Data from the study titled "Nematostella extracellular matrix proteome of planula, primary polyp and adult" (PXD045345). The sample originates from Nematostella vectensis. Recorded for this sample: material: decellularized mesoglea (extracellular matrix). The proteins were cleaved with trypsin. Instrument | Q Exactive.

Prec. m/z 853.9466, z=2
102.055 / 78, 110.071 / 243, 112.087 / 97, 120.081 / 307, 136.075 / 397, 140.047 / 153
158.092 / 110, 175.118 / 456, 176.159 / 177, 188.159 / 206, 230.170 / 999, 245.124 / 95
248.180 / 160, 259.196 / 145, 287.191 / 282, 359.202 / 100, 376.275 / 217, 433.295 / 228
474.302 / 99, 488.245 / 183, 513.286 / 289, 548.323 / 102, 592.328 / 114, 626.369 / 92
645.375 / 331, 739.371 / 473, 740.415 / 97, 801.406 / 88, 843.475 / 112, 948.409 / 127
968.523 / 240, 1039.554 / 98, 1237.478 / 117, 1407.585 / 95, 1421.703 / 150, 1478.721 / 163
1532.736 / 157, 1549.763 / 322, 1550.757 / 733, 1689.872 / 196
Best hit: (+229.16)-GPELNLDAFATSSR
Match probability: 0.99
Monoisotopic mass: 1705.8838 Da
Precursor error: -3.0 ppm
Share of listed intensity explained: 44%
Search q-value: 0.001
Protein: C2 domain-containing protein (NEMVEDRAFT_v1g242832, A7S4P7)
Measured neutral mass: 1705.879 Da
Residues the ladder does not order: P2-E3, L6-D7, F9-S13
Peak labels: {"imm E": 102.055, "imm R-NH3": 112.087, "imm F": 120.081, "y1-NH3": 158.092, "y1": 175.118, "cleaved tag": 230.170, "y2-NH3": 245.124, "a1": 259.196, "b1": 287.191, "b3": 513.286, "b4": 626.369, "y7": 739.371, "b5": 740.415, "b7": 968.523, "b8": 1039.554}